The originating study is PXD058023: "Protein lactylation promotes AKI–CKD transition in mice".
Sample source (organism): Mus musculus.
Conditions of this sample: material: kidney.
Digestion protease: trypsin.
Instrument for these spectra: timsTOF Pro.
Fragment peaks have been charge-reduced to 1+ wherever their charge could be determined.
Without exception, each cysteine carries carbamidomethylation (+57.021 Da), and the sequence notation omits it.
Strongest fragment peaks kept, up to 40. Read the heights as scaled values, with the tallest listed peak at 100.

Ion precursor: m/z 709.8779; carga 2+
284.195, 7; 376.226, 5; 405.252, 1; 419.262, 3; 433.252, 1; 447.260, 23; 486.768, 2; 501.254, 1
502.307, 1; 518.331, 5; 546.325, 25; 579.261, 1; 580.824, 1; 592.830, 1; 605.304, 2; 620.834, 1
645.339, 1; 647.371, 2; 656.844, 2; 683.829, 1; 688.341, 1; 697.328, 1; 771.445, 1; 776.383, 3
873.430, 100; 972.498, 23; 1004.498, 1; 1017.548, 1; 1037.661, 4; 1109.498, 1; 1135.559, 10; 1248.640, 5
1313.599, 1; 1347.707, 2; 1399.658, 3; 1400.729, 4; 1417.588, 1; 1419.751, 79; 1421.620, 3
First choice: AVLYVPGNDEK(+86.04)K
Assignment confidence: likely, 80%
Next best: AVLYVPGNDEKK(+86.04) (long shot, 5%)
Measured neutral mass: 1417.741 Da
Fragment annotation, assuming the first: b3 at 284.20, a4 at 419.26, b4 at 447.26, a5 at 518.33, b5 at 546.33, y4 at 605.30, y6 at 776.38, y7 at 873.43, y8 at 972.50, y9 at 1135.56, y10 at 1248.64, y11 at 1347.71